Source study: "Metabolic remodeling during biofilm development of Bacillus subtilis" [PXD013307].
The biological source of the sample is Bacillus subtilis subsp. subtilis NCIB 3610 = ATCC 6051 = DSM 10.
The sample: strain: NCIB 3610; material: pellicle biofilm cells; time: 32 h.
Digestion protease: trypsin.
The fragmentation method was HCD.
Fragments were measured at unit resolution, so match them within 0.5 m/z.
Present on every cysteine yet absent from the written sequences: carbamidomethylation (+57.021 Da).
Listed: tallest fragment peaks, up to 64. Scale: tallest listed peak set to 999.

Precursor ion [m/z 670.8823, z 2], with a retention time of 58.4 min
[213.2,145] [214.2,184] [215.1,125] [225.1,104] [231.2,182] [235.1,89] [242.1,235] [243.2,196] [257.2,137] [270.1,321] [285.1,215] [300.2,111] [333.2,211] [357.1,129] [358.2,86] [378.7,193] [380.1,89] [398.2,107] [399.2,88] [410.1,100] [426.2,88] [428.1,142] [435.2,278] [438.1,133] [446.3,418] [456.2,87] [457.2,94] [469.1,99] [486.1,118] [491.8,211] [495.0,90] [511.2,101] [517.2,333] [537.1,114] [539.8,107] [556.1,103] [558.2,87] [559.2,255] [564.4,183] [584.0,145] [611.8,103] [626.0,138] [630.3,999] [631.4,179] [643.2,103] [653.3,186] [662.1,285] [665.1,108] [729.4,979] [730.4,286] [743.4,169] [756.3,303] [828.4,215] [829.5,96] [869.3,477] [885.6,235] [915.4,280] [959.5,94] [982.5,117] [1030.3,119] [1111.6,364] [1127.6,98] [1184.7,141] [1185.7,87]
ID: GVGPDSVVALLTGR
Conf.: very high, 99%
Matched intensity: 37%
Bond coverage: 9 of 13
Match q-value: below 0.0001
Organism: Bacillus subtilis
Observed mass: 1339.750 Da
Ion assignments:
[213.2,145][unassigned] [214.2,184][unassigned] [215.1,125][unassigned] [225.1,104][unassigned] [231.2,182][unassigned] [235.1,89][unassigned] [242.1,235][unassigned] [243.2,196][unassigned] [257.2,137][unassigned] [270.1,321][unassigned] [285.1,215][unassigned] [300.2,111][unassigned] [333.2,211][y3] [357.1,129][unassigned] [358.2,86][unassigned] [378.7,193][unassigned] [380.1,89][unassigned] [398.2,107][a5] [399.2,88][unassigned] [410.1,100][unassigned] [426.2,88][b5] [428.1,142][unassigned] [435.2,278][unassigned] [438.1,133][unassigned] [446.3,418][y4] [456.2,87][unassigned] [457.2,94][unassigned] [469.1,99][unassigned] [486.1,118][unassigned] [491.8,211][unassigned] [495.0,90][unassigned] [511.2,101][unassigned] [517.2,333][unassigned] [537.1,114][unassigned] [539.8,107][unassigned] [556.1,103][unassigned] [558.2,87][unassigned] [559.2,255][y5] [564.4,183][y11++] [584.0,145][unassigned] [611.8,103][unassigned] [626.0,138][unassigned] [630.3,999][y6] [631.4,179][y6 isotope] [643.2,103][unassigned] [653.3,186][unassigned] [662.1,285][unassigned] [665.1,108][unassigned] [729.4,979][y7] [730.4,286][y7 isotope] [743.4,169][unassigned] [756.3,303][unassigned] [828.4,215][y8] [829.5,96][y8 isotope] [869.3,477][unassigned] [885.6,235][unassigned] [915.4,280][y9] [959.5,94][unassigned] [982.5,117][unassigned] [1030.3,119][unassigned] [1111.6,364][unassigned] [1127.6,98][y11] [1184.7,141][y12] [1185.7,87][y12 isotope]